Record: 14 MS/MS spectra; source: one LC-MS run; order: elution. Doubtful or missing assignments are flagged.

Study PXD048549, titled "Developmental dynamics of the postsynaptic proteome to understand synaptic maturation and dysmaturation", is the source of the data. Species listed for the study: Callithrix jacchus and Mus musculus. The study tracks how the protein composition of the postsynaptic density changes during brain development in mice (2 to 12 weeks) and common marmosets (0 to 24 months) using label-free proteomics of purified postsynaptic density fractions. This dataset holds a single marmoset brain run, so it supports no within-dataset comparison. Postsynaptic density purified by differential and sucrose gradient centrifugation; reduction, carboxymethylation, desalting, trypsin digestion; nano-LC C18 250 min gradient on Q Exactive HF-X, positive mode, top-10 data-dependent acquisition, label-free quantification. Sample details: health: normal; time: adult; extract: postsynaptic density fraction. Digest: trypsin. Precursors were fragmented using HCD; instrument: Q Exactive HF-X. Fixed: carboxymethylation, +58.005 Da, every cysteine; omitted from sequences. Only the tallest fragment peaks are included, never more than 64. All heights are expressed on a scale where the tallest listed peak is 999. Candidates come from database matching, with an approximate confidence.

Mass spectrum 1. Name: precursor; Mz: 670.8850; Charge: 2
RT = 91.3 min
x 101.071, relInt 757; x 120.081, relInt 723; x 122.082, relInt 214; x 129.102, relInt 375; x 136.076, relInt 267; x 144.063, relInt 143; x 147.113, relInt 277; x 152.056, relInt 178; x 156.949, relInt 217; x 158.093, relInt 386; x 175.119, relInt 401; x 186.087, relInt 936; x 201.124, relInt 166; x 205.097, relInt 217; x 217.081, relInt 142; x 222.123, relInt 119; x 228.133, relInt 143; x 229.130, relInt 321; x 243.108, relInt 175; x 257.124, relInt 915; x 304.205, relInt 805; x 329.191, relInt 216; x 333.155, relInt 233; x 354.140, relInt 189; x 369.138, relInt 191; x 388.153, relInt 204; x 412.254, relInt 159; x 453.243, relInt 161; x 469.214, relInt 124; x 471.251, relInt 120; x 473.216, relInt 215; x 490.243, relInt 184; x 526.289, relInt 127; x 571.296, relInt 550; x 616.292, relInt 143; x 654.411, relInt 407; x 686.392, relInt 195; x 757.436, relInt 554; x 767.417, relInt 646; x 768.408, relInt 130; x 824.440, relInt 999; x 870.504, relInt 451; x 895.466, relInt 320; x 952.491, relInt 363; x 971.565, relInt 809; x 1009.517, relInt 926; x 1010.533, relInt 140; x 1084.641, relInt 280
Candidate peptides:
1) NAALTLAARPQSK | secure
Identified fragments: 147.113 y1 | 686.392 y6 | 757.436 y7 | 870.504 y8 | 971.565 y9 | 1084.641 y10 | 186.087 b2 | 257.124 b3 | 471.251 b5 | 129.102 y1-18 | 453.243 b5-18 | 158.093 a2 | 229.130 a3 | 101.071 Imm-Q

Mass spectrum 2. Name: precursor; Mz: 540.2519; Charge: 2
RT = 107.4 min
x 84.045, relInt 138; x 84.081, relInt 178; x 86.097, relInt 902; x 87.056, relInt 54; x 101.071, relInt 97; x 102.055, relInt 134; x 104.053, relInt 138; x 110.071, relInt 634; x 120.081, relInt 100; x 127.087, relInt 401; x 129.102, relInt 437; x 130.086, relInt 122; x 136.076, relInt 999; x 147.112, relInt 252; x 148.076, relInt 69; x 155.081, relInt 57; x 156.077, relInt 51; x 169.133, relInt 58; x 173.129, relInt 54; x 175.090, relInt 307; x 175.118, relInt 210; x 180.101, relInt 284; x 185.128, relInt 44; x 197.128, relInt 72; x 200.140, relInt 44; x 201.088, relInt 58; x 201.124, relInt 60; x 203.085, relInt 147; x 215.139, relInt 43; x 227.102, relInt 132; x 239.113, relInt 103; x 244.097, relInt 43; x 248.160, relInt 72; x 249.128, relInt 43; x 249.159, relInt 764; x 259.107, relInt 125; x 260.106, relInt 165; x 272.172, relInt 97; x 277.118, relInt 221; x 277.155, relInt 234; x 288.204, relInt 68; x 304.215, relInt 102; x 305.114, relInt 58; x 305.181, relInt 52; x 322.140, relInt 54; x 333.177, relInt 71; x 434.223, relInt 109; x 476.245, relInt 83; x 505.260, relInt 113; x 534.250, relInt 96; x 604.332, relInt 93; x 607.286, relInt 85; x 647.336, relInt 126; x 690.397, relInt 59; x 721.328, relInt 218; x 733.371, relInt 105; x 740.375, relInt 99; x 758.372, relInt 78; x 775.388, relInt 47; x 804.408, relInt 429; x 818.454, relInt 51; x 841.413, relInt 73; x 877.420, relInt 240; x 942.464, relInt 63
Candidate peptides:
1) AMGVNMETAR | probable
Identified fragments: 175.118 y1 | 476.245 y4 | 607.286 y5 | 721.328 y6 | 877.420 y8 | 203.085 b2 | 260.106 b3 | 175.090 a2 | 84.045 Imm-E-18 | 87.056 Imm-N | 102.055 Imm-E | 104.053 Imm-M

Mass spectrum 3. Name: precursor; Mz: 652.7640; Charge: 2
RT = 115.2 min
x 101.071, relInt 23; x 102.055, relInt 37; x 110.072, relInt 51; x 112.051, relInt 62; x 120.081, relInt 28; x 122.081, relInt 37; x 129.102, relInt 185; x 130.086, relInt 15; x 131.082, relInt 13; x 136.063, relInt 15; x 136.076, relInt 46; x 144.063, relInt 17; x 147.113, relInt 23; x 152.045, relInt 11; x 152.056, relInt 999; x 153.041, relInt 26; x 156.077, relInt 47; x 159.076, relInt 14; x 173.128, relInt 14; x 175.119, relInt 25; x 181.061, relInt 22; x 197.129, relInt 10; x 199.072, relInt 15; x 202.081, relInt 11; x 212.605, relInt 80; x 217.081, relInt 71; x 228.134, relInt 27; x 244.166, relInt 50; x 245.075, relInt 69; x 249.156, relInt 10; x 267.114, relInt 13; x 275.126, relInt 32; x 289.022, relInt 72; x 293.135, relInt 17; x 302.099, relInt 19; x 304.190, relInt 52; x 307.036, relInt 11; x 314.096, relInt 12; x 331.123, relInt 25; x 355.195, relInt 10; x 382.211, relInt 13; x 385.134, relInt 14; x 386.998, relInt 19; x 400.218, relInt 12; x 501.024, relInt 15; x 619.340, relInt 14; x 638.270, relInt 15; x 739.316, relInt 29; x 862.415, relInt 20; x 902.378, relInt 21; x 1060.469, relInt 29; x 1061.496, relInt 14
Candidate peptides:
1) DEGTYTCALHH | probable
Identified fragments: 156.077 y1 | 293.135 y2 | 638.270 y5 | 739.316 y6 | 902.378 y7 | 1060.469 y9 | 245.075 b2 | 302.099 b3 | 275.126 y2-18 | 385.134 b4-18 | 217.081 a2 | 102.055 Imm-E | 110.072 Imm-H | 136.076 Imm-Y

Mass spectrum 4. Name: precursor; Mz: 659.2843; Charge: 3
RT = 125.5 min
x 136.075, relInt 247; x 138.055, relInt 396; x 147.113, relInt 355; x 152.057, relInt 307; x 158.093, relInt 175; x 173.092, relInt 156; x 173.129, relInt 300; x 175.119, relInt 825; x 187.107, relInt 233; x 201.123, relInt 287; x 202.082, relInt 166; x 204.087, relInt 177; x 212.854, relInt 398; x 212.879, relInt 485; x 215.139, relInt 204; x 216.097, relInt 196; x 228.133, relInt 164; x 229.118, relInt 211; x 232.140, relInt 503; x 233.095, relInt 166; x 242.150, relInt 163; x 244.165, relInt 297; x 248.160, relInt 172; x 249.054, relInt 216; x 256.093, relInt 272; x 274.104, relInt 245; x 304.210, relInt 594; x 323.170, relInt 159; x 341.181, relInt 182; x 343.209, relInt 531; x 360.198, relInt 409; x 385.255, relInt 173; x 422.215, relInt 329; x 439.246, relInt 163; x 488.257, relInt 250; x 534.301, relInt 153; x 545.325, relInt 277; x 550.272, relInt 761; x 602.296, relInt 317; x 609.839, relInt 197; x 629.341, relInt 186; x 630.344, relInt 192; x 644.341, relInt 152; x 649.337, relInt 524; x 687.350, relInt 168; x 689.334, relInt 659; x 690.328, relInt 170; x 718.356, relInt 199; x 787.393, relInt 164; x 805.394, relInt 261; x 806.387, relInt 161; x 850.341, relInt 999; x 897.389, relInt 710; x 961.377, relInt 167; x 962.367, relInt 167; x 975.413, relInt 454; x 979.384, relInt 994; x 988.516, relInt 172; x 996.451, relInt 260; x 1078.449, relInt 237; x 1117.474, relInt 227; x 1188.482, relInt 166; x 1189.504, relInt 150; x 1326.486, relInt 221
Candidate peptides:
1) HGNIQVSCVECSNQQGR with an M+1 precursor | secure
Identified fragments: 175.119 y1 | 232.140 y2 | 360.198 y3 | 488.257 y4 | 602.296 y5 | 689.334 y6 | 850.341 y7 | 979.384 y8 | 1078.449 y9 | 1326.486 y11 | 422.215 b4 | 550.272 b5 | 649.337 b6 | 897.389 b8 | 996.451 b9 | 158.093 y1-17 | 961.377 y8-18 | 962.367 y8-17 | 718.356 b7-18 | 187.107 internal VS | 201.123 internal VE-28 | 202.082 internal SN | 228.133 internal NI | 229.118 internal VE | 242.150 internal IQ | 249.054 internal SC

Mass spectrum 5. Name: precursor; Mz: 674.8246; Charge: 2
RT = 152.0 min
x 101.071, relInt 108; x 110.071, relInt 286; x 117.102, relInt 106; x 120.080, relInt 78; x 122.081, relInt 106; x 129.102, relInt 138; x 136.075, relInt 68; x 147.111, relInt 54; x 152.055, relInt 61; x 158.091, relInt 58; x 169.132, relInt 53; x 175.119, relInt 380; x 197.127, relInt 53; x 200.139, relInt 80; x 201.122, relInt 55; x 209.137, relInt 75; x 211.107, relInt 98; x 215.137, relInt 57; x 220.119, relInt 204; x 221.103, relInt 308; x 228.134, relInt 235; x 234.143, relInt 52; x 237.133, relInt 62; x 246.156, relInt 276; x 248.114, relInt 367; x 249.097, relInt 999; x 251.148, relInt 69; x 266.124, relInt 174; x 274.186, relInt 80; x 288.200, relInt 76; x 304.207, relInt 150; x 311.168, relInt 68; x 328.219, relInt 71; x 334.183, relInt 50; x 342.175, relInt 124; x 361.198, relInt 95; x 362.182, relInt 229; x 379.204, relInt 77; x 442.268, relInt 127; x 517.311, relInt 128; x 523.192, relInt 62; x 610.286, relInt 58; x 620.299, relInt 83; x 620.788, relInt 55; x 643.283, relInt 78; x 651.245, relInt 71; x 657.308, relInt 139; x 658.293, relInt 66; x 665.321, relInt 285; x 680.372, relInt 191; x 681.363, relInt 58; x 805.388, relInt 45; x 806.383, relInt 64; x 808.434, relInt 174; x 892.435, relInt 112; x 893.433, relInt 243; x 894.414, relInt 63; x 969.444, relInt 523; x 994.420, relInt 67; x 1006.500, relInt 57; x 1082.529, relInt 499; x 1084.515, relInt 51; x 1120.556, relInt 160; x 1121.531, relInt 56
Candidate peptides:
1) QHLCQYTQLR with an M+1 precursor | probable
Identified fragments: 175.119 y1 | 288.200 y2 | 517.311 y4 | 680.372 y5 | 808.434 y6 | 969.444 y7 | 1082.529 y8 | 610.286 y9^2 | 266.124 b2 | 379.204 b3 | 158.091 y1-17 | 248.114 b2-18 | 249.097 b2-17 | 361.198 b3-18 | 362.182 b3-17 | 523.192 b4-17 | 651.245 b5-17 | 101.071 a1 | 665.321 parent-18^2 | 251.148 internal HL | 110.071 Imm-H | 136.075 Imm-Y

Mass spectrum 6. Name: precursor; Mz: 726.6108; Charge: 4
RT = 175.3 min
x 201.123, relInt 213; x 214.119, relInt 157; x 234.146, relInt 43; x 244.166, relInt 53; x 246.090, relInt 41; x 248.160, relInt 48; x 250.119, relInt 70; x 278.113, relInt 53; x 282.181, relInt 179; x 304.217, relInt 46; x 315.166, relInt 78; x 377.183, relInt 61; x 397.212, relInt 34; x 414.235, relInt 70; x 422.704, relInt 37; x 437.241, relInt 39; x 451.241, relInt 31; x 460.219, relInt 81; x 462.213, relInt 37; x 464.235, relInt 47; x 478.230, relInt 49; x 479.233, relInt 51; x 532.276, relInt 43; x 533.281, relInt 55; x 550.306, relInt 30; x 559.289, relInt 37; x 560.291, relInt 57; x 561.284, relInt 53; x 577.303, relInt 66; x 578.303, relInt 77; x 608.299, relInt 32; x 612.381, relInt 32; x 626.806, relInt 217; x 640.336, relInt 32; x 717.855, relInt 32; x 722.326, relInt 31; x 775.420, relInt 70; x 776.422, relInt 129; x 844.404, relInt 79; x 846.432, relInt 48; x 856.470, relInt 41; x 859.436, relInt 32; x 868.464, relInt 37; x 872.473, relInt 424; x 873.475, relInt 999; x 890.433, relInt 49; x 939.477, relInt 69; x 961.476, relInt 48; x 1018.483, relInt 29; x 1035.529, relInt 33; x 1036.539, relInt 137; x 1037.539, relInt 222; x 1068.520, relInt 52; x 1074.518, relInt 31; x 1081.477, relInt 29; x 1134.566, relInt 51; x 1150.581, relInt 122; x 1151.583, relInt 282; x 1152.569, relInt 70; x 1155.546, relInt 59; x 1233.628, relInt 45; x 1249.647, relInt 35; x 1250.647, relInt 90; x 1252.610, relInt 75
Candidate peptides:
1) ADPALLNN[+0.9840]HSNLKPAATGPSSPDATSEPK with an M+2 precursor | outside chance
2) ADPALLN[+0.9840]NHSNLKPAATGPSSPDATSEPK with an M+2 precursor | outside chance
3) ADPALLNNHSN[+0.9840]LKPAATGPSSPDATSEPK with an M+2 precursor | outside chance
Identified fragments under the best match: 244.166 y2 | 561.284 y5 | 844.404 y8 | 422.704 y8^2 | 1018.483 y10 | 577.303 b17^3 | 868.464 y18-18^2

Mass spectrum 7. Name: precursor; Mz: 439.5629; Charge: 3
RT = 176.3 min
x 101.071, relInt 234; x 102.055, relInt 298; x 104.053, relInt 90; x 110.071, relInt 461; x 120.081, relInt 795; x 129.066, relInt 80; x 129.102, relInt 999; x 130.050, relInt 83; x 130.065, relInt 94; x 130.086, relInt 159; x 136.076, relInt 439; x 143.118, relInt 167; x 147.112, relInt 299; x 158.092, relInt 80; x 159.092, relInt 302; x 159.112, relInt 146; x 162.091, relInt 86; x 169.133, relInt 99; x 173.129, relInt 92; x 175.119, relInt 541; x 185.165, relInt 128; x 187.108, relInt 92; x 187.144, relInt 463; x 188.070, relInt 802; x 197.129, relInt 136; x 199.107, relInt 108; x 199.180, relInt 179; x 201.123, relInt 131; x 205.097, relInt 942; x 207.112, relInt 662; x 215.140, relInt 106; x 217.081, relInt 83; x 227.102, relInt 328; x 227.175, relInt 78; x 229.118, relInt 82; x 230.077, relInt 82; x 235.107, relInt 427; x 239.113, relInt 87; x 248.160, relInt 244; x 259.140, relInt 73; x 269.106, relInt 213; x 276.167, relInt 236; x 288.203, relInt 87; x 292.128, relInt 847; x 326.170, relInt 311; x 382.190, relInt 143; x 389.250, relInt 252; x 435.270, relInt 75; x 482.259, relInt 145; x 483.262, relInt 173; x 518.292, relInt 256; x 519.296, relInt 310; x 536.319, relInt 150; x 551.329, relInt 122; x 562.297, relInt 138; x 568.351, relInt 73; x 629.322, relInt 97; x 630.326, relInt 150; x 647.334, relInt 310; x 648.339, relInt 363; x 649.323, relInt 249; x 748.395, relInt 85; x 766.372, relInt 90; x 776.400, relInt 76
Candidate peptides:
1) TIMHLMINN[+0.9840]TK | outside chance
2) TIMHLMIN[+0.9840]NTK | outside chance
The peaks do not settle the modification site.
Identified fragments under the best match: 147.112 y1 | 248.160 y2 | 215.140 b2 | 129.102 y1-18 | 130.086 y1-17 | 197.129 b2-18 | 187.144 a2 | 104.053 Imm-M | 110.071 Imm-H

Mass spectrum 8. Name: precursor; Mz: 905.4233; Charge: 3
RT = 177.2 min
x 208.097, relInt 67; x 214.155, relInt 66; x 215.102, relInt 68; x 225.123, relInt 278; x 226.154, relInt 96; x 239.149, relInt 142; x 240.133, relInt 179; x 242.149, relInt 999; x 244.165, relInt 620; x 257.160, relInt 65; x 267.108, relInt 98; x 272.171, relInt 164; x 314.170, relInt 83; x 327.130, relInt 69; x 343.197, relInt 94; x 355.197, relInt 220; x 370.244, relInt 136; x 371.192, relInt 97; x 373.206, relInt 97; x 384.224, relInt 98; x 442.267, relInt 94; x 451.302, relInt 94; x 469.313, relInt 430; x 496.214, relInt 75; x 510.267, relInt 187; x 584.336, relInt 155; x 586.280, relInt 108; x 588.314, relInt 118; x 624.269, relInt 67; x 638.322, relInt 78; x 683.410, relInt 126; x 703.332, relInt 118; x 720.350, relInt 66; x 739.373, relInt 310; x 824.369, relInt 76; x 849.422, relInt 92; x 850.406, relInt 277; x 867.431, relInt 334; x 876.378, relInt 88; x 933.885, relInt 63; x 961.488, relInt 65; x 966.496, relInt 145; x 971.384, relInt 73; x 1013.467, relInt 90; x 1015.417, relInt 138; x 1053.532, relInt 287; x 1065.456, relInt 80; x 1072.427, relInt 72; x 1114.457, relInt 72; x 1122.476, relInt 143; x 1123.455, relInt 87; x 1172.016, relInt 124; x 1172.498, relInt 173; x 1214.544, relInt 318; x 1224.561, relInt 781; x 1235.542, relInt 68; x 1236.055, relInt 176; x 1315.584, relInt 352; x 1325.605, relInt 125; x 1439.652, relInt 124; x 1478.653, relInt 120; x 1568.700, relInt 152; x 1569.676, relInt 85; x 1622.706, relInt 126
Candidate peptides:
1) IQKVDVYDEGSYTCSVQTQHEPK with an M+2 precursor | secure
Identified fragments: 244.165 y2 | 373.206 y3 | 510.267 y4 | 638.322 y5 | 739.373 y6 | 867.431 y7 | 966.496 y8 | 1053.532 y9 | 1214.544 y10 | 1315.584 y11 | 1478.653 y12 | 1622.706 y14 | 876.378 y15^2 | 933.885 y16^2 | 1015.417 y17^2 | 1122.476 y19^2 | 1172.016 y20^2 | 1236.055 y21^2 | 824.369 y21^3 | 242.149 b2 | 370.244 b3 | 469.313 b4 | 584.336 b5 | 683.410 b6 | 961.488 b8 | 355.197 y3-18 | 849.422 y7-18 | 850.406 y7-17 | 225.123 b2-17 | 451.302 b4-18 | 226.154 b4-18^2 | 214.155 a2 | 215.102 internal VD | 257.160 internal QK | 267.108 internal HE | 314.170 internal VDV | 343.197 internal KVD | 442.267 internal KVDV | 496.214 internal TQHE

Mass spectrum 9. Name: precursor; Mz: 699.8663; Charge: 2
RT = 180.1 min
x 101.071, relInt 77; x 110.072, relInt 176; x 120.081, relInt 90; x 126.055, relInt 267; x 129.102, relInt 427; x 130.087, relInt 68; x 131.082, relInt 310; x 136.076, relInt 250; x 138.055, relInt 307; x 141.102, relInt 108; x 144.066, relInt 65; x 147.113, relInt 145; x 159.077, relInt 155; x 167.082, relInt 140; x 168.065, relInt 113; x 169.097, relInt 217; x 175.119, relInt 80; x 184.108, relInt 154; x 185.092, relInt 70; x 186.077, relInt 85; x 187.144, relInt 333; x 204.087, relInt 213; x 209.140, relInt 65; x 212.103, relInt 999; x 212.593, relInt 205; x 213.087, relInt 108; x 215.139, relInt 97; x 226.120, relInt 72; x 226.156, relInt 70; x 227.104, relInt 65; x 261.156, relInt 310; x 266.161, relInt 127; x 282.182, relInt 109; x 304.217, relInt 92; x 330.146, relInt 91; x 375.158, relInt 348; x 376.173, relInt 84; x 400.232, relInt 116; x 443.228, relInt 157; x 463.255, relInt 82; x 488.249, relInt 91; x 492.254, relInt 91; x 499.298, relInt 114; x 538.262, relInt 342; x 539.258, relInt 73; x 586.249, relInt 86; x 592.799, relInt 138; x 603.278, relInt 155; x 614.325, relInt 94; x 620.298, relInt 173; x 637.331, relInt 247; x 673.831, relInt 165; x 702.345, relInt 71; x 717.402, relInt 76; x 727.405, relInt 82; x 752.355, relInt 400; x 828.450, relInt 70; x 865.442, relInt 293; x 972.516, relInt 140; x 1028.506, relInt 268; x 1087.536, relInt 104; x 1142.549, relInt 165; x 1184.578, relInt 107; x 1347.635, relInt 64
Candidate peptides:
1) TLPDGSTLDVGPAR | probable
Identified fragments: 175.119 y1 | 400.232 y4 | 499.298 y5 | 614.325 y6 | 727.405 y7 | 828.450 y8 | 972.516 y10 | 1087.536 y11 | 1184.578 y12 | 592.799 y12^2 | 215.139 b2 | 187.144 a2

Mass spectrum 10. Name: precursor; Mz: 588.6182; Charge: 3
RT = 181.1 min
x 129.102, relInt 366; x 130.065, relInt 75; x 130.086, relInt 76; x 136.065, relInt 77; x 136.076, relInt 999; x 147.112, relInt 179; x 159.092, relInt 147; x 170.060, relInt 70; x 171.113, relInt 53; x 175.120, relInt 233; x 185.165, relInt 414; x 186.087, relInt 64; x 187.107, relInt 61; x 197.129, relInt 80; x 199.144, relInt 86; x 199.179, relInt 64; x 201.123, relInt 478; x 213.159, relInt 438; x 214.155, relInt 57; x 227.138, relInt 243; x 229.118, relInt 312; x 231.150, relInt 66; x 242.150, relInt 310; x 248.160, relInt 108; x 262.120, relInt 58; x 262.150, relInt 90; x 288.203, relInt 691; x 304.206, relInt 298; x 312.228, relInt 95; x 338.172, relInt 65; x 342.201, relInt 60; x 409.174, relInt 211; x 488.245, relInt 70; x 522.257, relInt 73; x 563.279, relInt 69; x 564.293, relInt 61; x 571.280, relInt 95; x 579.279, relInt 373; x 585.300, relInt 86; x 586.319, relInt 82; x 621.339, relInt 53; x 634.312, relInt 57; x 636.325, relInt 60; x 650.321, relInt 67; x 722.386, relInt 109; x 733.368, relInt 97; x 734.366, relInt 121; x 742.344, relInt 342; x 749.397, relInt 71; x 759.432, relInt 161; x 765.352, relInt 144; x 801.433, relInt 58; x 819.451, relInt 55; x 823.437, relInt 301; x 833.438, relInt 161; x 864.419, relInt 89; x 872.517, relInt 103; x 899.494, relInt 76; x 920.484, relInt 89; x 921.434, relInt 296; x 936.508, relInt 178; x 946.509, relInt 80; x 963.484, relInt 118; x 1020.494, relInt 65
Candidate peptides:
1) KIQESYGDVYGICTK with an M+2 precursor | secure
Identified fragments: 147.112 y1 | 248.160 y2 | 409.174 y3 | 522.257 y4 | 579.279 y5 | 742.344 y6 | 586.319 b5 | 921.434 b8 | 1020.494 b9 | 129.102 y1-18 | 130.086 y1-17 | 136.076 Imm-Y

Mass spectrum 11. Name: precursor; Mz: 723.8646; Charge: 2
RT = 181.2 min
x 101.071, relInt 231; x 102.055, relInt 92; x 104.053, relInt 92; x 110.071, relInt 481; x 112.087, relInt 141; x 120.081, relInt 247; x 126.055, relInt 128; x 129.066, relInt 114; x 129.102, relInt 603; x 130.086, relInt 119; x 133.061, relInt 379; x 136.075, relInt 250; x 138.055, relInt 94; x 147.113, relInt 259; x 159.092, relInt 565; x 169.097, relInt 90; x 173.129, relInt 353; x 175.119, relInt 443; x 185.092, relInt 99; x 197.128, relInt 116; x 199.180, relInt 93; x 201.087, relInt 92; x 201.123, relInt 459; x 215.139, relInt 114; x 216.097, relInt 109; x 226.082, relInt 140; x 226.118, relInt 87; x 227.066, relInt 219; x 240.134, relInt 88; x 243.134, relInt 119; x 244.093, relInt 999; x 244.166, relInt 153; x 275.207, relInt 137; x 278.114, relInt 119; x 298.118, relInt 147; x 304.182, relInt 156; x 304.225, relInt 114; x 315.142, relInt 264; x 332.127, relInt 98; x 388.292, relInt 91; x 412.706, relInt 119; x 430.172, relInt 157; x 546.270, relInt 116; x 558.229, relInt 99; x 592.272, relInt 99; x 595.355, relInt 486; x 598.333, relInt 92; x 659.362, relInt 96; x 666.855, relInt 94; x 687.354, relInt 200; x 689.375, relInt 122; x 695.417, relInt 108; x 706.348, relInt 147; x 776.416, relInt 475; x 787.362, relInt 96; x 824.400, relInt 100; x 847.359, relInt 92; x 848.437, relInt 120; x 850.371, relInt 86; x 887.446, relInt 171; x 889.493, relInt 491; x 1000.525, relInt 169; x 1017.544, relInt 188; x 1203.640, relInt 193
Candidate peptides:
1) N[+0.9840]QWQLSADDLKK | probable
2) NQ[+0.9840]WQLSADDLKK | outside chance
The peaks do not settle the modification site.
Identified fragments under the best match: 147.113 y1 | 275.207 y2 | 388.292 y3 | 689.375 y6 | 776.416 y7 | 889.493 y8 | 1017.544 y9 | 1203.640 y10 | 244.093 b2 | 430.172 b3 | 558.229 b4 | 129.102 y1-18 | 130.086 y1-17 | 1000.525 y9-17 | 226.082 b2-18 | 227.066 b2-17 | 216.097 a2 | 101.071 Imm-Q | 159.092 Imm-W

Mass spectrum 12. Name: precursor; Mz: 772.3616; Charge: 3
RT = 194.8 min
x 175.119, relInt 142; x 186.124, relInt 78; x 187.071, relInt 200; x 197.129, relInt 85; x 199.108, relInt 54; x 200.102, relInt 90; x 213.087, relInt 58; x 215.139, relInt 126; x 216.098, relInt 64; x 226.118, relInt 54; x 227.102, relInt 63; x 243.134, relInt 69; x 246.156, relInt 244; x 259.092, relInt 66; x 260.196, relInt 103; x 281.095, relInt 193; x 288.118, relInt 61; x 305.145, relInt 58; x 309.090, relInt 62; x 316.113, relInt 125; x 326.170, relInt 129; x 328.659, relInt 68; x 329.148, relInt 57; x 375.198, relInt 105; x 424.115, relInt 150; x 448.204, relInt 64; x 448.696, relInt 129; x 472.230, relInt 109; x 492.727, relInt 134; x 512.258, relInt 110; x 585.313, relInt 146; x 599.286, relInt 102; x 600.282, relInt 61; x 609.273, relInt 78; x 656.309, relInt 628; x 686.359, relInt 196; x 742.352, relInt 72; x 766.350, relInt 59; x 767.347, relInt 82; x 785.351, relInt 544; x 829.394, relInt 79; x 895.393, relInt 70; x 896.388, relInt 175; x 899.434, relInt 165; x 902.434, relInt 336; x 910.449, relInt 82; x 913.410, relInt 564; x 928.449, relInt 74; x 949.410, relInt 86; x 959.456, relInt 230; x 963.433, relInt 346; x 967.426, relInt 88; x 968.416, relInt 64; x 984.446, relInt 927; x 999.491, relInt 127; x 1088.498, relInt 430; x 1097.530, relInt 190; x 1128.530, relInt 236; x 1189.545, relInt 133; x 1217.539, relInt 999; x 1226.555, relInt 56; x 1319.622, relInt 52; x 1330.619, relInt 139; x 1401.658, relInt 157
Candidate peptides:
1) RWELTSEGEEIAQEGSHEAR with an M+1 precursor | secure
Identified fragments: 175.119 y1 | 246.156 y2 | 375.198 y3 | 512.258 y4 | 599.286 y5 | 656.309 y6 | 328.659 y6^2 | 785.351 y7 | 913.410 y8 | 984.446 y9 | 492.727 y9^2 | 1097.530 y10 | 472.230 b3 | 585.313 b4 | 686.359 b5 | 902.434 b7 | 959.456 b8 | 1088.498 b9 | 1217.539 b10 | 609.273 b10^2 | 1330.619 b11 | 1401.658 b12 | 767.347 y7-18 | 895.393 y8-18 | 896.388 y8-17 | 448.204 y8-18^2 | 448.696 y8-17^2 | 967.426 y9-17 | 1189.545 a10 | 766.350 parent-17^3 | 187.071 internal EG | 197.129 internal LT-18 | 200.102 internal AQ | 215.139 internal LT | 243.134 internal EL | 259.092 internal EE | 316.113 internal EGE

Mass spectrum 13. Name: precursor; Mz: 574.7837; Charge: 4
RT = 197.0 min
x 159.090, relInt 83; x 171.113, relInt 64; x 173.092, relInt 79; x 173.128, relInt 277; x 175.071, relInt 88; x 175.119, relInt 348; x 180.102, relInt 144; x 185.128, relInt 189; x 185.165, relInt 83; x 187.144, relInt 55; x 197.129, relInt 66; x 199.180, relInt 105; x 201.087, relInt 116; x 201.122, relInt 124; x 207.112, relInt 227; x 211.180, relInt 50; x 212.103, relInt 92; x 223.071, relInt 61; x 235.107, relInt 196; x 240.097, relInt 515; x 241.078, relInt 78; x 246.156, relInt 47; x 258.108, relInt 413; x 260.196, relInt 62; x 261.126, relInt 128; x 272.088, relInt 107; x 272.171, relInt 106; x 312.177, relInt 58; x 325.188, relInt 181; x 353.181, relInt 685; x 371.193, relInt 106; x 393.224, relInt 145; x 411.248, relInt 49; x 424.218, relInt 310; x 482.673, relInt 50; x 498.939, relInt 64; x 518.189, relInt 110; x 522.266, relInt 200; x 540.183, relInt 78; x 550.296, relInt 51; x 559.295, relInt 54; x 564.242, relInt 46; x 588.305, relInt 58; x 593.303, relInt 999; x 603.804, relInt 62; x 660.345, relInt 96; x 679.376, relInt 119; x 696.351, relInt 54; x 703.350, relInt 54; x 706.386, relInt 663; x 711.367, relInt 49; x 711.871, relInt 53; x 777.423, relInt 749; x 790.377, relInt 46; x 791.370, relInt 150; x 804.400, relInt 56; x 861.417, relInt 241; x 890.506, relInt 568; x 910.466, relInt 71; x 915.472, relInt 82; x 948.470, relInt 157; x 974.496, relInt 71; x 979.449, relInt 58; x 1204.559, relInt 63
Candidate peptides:
1) EAIVN[+0.9840]SCVFVHQTLHQANAR | uncertain
Identified fragments: 175.119 y1 | 246.156 y2 | 559.295 y5 | 696.351 y6 | 588.305 y10^2 | 711.367 y12^2 | 201.087 b2 | 173.092 a2 | 711.871 y12^2 13C

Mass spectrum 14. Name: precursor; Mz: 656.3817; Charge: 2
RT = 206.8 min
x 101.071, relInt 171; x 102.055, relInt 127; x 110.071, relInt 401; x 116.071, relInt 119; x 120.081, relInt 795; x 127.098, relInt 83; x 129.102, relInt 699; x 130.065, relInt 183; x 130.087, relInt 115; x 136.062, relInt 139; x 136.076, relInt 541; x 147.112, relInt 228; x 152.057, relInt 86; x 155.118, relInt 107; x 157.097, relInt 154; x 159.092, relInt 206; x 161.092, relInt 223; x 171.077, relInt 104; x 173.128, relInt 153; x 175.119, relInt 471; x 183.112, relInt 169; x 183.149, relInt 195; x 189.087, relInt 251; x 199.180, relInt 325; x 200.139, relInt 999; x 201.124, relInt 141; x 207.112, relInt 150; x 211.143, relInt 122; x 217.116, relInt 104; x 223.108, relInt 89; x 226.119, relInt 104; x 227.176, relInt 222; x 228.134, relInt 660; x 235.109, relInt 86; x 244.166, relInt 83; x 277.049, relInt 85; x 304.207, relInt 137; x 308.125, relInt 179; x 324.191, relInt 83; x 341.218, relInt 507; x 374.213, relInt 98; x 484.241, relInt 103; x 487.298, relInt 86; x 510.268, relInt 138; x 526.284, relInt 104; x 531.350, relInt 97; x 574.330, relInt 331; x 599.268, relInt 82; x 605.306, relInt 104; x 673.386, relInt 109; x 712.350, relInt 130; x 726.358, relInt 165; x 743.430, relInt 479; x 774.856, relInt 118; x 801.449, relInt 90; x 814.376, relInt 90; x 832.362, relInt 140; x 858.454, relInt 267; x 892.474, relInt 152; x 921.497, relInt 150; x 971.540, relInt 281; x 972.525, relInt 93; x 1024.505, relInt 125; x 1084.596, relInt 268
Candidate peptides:
1) NLLLDPDTAVLK | secure
Identified fragments: 147.112 y1 | 531.350 y5 | 743.430 y7 | 858.454 y8 | 971.540 y9 | 228.134 b2 | 341.218 b3 | 129.102 y1-18 | 130.087 y1-17 | 324.191 b3-17 | 200.139 a2 | 484.241 internal PDTAV